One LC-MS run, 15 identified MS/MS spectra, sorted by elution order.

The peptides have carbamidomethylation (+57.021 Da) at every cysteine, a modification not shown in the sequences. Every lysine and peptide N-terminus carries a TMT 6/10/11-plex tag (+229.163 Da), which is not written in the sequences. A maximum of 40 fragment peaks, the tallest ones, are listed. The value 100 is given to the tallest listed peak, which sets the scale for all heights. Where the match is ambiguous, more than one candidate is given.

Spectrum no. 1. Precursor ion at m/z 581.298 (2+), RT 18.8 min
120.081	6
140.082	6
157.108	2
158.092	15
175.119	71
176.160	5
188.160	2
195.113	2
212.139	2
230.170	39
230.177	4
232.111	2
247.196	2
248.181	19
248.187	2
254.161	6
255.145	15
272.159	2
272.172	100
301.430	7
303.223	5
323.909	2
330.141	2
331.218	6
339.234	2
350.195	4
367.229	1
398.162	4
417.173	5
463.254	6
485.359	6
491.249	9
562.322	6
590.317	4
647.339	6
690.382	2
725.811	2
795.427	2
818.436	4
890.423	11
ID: TCVGAGDPR (confidence 0.99)
Peak labels: y1 at 175.119, y2 at 272.172, b1 at 331.218, b2 at 491.249, b3 at 590.317, b4 at 647.339, b7 at 890.423, y1-H2O at 157.108, y1-NH3 at 158.092, y2-H2O at 254.161, y2-NH3 at 255.145, a1 at 303.223, a2 at 463.254, a3 at 562.322, whole tag at 230.170

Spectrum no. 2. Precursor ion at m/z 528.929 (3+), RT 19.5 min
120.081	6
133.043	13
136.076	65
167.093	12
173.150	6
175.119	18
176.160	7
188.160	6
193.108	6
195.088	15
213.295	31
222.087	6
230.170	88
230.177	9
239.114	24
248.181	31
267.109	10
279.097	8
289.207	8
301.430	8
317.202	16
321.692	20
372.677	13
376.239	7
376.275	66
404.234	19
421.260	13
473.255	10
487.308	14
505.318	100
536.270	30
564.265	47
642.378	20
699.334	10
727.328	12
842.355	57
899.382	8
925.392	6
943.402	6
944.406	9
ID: SSCYN[+0.9840]THEK (confidence 0.99)
Peak labels: y1 at 376.275, y2 at 505.318, y3 at 642.378, y3++ at 321.692, b1 at 317.202, b2 at 404.234, b3 at 564.265, b4 at 727.328, b5 at 842.355, b6 at 943.402, y2-H2O at 487.308, b6-H2O at 925.392, a1 at 289.207, a2 at 376.239, a3 at 536.270, a4 at 699.334, TH internal at 239.114, HE internal at 267.109, YN[+0.9840] internal at 279.097, imm(C(cam)) at 133.043, imm(Y) at 136.076, whole tag at 230.170

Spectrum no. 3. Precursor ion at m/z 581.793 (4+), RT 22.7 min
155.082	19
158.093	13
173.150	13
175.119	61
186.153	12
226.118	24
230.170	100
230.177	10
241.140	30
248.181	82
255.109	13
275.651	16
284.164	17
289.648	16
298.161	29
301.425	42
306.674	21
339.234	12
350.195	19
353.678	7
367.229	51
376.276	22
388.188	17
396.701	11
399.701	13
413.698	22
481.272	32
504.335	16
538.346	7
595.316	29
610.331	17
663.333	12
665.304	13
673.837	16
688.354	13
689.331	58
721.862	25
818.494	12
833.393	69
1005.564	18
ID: HNNQSAPGALRDPASGTMNR with an M+1 precursor (confidence 0.85)
Peak labels: y1 at 175.119, y6 at 665.304, y8 at 833.393, y14++ at 721.862, b1 at 367.229, b2 at 481.272, b2++ at 241.140, b3 at 595.316, b3++ at 298.161, y1-NH3 at 158.093, b3-NH3++ at 289.648, b4-NH3++ at 353.678, b5-H2O++ at 396.701, a1 at 339.234, PG internal at 155.082, APG internal at 226.118, PGALRD internal at 610.331, whole tag at 230.170

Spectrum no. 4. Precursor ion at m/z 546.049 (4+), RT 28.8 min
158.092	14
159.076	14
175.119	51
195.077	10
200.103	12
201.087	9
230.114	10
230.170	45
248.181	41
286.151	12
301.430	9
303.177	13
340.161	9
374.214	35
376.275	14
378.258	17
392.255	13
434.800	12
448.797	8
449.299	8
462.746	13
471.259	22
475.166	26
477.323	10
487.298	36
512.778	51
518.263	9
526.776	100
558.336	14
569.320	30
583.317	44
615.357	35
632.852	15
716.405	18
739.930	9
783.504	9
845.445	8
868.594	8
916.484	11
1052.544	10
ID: QRHESGQLVAETGALAQR with an M+1 precursor (confidence 0.99)
Peak labels: y1 at 175.119, y2 at 303.177, y3 at 374.214, y4 at 487.298, y5 at 558.336, y6 at 615.357, y7 at 716.405, y8 at 845.445, y9 at 916.484, b6++ at 462.746, b7 at 1052.544, b7++ at 526.776, b8++ at 583.317, b9++ at 632.852, y1-NH3 at 158.092, y2-NH3 at 286.151, b7-NH3++ at 518.263, TG internal at 159.076, AQ internal at 200.103, AE internal at 201.087, TGA internal at 230.114, whole tag at 230.170

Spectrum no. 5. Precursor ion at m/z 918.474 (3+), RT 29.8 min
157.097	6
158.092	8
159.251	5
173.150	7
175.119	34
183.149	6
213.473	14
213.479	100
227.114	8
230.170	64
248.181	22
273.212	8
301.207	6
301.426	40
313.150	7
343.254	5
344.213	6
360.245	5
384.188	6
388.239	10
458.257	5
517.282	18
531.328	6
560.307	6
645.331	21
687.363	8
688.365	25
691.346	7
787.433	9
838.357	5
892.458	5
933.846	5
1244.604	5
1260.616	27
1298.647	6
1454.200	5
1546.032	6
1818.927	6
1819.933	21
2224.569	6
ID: ASESSSRPPPGPLPSTTTQPSQASR with an M+1 precursor (confidence 0.90)
Peak labels: y1 at 175.119, y6 at 645.331, y12 at 1260.616, y18 at 1818.927, b1 at 301.207, b2 at 388.239, b3 at 517.282, b5 at 691.346, y1-NH3 at 158.092, a1 at 273.212, a2 at 360.245, QPS internal at 313.150, PSQA internal at 384.188, whole tag at 230.170, y18 isotope at 1819.933

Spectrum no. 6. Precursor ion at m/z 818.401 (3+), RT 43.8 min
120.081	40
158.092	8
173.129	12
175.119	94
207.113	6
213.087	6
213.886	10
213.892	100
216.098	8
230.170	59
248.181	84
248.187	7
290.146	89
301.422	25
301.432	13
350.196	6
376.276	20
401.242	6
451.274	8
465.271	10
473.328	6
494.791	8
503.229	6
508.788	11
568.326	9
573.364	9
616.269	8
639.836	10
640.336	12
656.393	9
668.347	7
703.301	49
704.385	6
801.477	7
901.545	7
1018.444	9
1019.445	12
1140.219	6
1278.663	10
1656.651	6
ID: RTVSQQSFDGVSLDSGGPDDR with an M+1 precursor (confidence 0.99)
Peak labels: y1 at 175.119, y2 at 290.146, y6 at 616.269, y7 at 703.301, y10 at 1018.444, b5 at 801.477, b5++ at 401.242, b6++ at 465.271, b7++ at 508.788, b9 at 1278.663, b9++ at 639.836, b10++ at 668.347, y1-NH3 at 158.092, b4-NH3 at 656.393, PD internal at 213.087, SQ internal at 216.098, imm(F) at 120.081, whole tag at 230.170, b9++ isotope at 640.336, y10 isotope at 1019.445

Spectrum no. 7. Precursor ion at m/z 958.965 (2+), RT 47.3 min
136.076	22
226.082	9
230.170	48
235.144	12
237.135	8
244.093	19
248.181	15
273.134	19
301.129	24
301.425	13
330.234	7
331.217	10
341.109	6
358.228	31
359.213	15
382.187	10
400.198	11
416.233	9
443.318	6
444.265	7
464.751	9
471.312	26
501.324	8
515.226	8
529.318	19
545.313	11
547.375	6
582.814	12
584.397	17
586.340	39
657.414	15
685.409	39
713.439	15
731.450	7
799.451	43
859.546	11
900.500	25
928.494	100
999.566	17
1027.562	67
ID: EGLGVNEVHYVDNQD (confidence 0.99)
Peak labels: b1 at 359.213, b2 at 416.233, b3 at 529.318, b4 at 586.340, b5 at 685.409, b6 at 799.451, b7 at 928.494, b8 at 1027.562, b9++ at 582.814, y2-H2O at 244.093, a1 at 331.217, a3 at 501.324, a5 at 657.414, a7 at 900.500, a8 at 999.566, VH internal at 237.135, HY-CO internal at 273.134, HY internal at 301.129, VHY internal at 400.198, HYVD internal at 515.226, imm(Y) at 136.076, whole tag at 230.170

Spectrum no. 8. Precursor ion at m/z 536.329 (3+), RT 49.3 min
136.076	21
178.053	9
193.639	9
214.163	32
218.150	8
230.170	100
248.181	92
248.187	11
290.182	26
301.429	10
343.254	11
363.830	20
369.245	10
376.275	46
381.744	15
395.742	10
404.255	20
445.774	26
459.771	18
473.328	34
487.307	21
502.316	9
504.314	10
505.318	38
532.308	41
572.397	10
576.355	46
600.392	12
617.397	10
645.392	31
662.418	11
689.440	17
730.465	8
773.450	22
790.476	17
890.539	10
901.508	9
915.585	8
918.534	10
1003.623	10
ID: RYLQQLAEK (confidence 0.99)
Peak labels: y1 at 376.275, y2 at 505.318, y3 at 576.355, y4 at 689.440, b1++ at 193.639, b3 at 662.418, b4 at 790.476, b4++ at 395.742, b5 at 918.534, b5++ at 459.771, y2-H2O at 487.307, b2-NH3 at 532.308, b3-NH3 at 645.392, b4-NH3 at 773.450, b5-NH3 at 901.508, a5 at 890.539, imm(Y) at 136.076, whole tag at 230.170

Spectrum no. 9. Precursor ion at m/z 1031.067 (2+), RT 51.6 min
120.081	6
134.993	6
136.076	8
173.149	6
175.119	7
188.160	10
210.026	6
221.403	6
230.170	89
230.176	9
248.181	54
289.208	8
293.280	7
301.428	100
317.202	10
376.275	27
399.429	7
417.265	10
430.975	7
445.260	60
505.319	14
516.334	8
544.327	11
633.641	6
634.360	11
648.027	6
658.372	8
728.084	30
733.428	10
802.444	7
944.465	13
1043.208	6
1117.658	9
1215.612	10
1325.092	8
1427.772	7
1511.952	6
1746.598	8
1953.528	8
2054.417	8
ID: SQVNGNN[+0.9840]GTLIVEEK (confidence 0.90); or SQVNGN[+0.9840]NGTLIVEEK (confidence 0.05)
Peak labels, assuming the first: y1 at 376.275, y2 at 505.319, y3 at 634.360, y4 at 733.428, y8 at 1117.658, b1 at 317.202, b2 at 445.260, b3 at 544.327, b4 at 658.372, b7 at 944.465, b10 at 1215.612, b12 at 1427.772, a1 at 289.208, a2 at 417.265, a3 at 516.334, whole tag at 230.170

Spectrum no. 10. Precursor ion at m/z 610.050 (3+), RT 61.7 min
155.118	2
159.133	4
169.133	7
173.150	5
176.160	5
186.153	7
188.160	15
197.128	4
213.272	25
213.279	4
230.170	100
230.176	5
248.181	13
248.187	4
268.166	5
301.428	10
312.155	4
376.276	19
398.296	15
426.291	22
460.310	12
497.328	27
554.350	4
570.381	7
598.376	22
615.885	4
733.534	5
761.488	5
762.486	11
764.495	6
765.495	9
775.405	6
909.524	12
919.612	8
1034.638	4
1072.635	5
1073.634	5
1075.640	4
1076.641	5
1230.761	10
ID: PVATPVDWKK (confidence 0.99)
Peak labels: y1 at 376.276, y2 at 733.534, y3 at 919.612, y3++ at 460.310, y4 at 1034.638, y6 at 1230.761, y6++ at 615.885, b2 at 426.291, b3 at 497.328, b4 at 598.376, b7 at 909.524, a2 at 398.296, a4 at 570.381, PVD internal at 312.155, whole tag at 230.170

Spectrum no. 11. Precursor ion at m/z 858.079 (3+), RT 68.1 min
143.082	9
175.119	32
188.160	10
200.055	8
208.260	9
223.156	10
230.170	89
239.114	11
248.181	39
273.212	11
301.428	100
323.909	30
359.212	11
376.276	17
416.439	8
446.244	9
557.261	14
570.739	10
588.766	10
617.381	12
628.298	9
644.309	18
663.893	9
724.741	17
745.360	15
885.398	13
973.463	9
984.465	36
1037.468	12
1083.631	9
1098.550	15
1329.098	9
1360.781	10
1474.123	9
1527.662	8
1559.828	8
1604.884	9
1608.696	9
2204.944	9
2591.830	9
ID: ESM[+15.9949]DTIDQATHLVEQAHNMR with an M+1 precursor (confidence 0.90)
Peak labels: y1 at 175.119, y4 at 557.261, y5 at 628.298, y7 at 885.398, y8 at 984.465, b1 at 359.212, b2 at 446.244, b7 at 1037.468, b4-CH4SO at 644.309, b5-CH4SO at 745.360, b7-CH4SO at 973.463, whole tag at 230.170

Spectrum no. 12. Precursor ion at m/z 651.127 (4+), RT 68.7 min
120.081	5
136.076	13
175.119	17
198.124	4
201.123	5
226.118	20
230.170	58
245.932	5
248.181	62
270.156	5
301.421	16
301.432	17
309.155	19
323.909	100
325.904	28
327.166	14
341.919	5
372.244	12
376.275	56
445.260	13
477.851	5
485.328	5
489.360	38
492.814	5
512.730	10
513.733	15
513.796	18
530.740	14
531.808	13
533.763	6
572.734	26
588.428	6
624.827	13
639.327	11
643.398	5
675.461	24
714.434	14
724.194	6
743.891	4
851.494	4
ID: AALASAHQCHPLPQTLSVLK with an M+1 precursor (confidence 0.98)
Peak labels: y1 at 376.275, y2 at 489.360, y3 at 588.428, y4 at 675.461, b2 at 372.244, b3 at 485.328, b5 at 643.398, b6 at 714.434, b7 at 851.494, b12++ at 743.891, PQT-H2O internal at 309.155, PQT internal at 327.166, whole tag at 230.170

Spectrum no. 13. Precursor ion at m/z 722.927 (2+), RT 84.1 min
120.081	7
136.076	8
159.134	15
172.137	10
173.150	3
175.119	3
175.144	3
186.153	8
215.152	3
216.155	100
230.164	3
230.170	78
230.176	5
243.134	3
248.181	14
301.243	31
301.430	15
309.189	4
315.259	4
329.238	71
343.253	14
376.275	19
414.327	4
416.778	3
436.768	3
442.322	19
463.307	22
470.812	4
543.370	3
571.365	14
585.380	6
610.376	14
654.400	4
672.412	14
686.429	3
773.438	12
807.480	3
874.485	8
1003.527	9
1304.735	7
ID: VLEVY[+79.9663]RK (confidence 0.90)
Peak labels: y1 at 376.275, b1 at 329.238, b2 at 442.322, b3 at 571.365, a1 at 301.243, a2 at 414.327, a3 at 543.370, imm(Y) at 136.076, whole tag at 230.170

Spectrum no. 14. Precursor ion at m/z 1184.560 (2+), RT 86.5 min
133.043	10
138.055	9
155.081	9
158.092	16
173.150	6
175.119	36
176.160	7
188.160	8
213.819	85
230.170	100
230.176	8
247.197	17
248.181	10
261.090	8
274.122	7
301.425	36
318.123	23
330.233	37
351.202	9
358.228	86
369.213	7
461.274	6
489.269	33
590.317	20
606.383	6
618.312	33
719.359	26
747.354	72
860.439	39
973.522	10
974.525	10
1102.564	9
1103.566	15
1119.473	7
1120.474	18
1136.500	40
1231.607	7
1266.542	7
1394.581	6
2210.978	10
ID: QMEELIEEPGLTCCICR with an M+1 precursor (confidence 0.99)
Peak labels: y1 at 175.119, y9 at 1136.500, y11 at 1394.581, b1 at 358.228, b2 at 489.269, b3 at 618.312, b4 at 747.354, b5 at 860.439, b6 at 973.522, b7 at 1102.564, b8 at 1231.607, y1-NH3 at 158.092, y2-NH3 at 318.123, y9-NH3 at 1119.473, a1 at 330.233, a2 at 461.274, a3 at 590.317, a4 at 719.359, PG internal at 155.081, ME internal at 261.090, CI internal at 274.122, PGLT internal at 369.213, imm(C(cam)) at 133.043, whole tag at 230.170, b6 isotope at 974.525, b7 isotope at 1103.566, y9-NH3 isotope at 1120.474

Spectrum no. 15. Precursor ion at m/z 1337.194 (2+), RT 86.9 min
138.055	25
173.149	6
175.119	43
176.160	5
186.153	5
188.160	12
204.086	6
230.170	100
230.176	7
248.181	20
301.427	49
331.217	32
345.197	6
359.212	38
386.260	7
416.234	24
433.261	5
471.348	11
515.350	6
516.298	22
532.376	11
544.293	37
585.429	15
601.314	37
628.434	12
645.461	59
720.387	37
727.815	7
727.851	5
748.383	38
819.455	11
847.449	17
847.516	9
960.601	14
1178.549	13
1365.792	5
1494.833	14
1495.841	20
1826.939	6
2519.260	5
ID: EGQGFVSEDEYLEISDIKR with an M+1 precursor (confidence 0.99)
Peak labels: y1 at 175.119, y2 at 532.376, y3 at 645.461, y5 at 847.516, y6 at 960.601, y9 at 1365.792, y10 at 1494.833, b1 at 359.212, b2 at 416.234, b3 at 544.293, b4 at 601.314, b5 at 748.383, b6 at 847.449, b9 at 1178.549, y2-NH3 at 515.350, y3-NH3 at 628.434, a1 at 331.217, a3 at 516.298, a5 at 720.387, a6 at 819.455, IK internal at 471.348, whole tag at 230.170, y10 isotope at 1495.841

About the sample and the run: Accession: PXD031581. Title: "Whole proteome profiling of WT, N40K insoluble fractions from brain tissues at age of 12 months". Species: Mus musculus. The sample: run type: fraction series; material: hippocampus; time: 12 months of age; extract: RIPA-insoluble fraction (8 M urea, 2% SDS); tmt mix: wild type and N40K transgenic; fraction: 28. The peptides result from digestion with trypsin. The fragmentation method was HCD, and the measurements were made on Q Exactive HF.